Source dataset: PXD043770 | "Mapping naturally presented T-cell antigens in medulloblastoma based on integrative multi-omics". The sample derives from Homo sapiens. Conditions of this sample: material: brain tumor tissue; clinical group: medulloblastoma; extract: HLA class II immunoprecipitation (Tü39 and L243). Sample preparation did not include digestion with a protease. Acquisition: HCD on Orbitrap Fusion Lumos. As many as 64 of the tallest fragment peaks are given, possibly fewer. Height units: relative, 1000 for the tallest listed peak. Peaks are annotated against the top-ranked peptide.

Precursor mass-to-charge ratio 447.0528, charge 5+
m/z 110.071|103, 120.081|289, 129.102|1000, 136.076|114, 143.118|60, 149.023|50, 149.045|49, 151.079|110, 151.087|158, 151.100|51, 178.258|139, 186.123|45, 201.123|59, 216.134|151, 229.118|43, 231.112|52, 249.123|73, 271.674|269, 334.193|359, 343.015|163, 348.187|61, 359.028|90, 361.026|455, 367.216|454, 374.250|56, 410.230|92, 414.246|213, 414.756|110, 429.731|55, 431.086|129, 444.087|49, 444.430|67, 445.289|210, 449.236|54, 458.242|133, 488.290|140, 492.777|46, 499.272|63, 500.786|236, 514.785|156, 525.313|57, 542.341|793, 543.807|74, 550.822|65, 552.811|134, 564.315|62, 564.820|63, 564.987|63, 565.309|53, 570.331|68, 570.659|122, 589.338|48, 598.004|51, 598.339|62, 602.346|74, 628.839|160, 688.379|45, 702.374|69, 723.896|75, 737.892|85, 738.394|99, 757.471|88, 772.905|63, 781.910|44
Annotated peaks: y3 +ARK 374.250 | y4 +A 445.289 | y5 +P 542.341 | y5++ 271.674 | y7 +SK 757.471 | y8++ +A 414.756 | y9++ +F 488.290 | y10++ +E 552.811 | y11++ +V 602.346 | b8++ 429.731 | b9++ +G 458.242 | b10++ +I 514.785 | b11++ +V 564.315 | b12++ +E 628.839 | b13++ +F 702.374 | b14++ +A 737.892 | y1-H2O 129.102 | y5-NH3 525.313 | y10-H2O++ 543.807 | b9-H2O++ 449.236 | F immonium 120.081 | b11++ iso1 564.820 | b14++ iso1 738.394
Peptide: DRGRSTGKGIVEFASKPAARK
Confidence: 0.99
Next best: nothing close
Modifications: none
Backbone bonds with an ion: 10 of 20
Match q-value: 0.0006
Order not shown by the fragments: D1-K8, S15-K16, A19-K21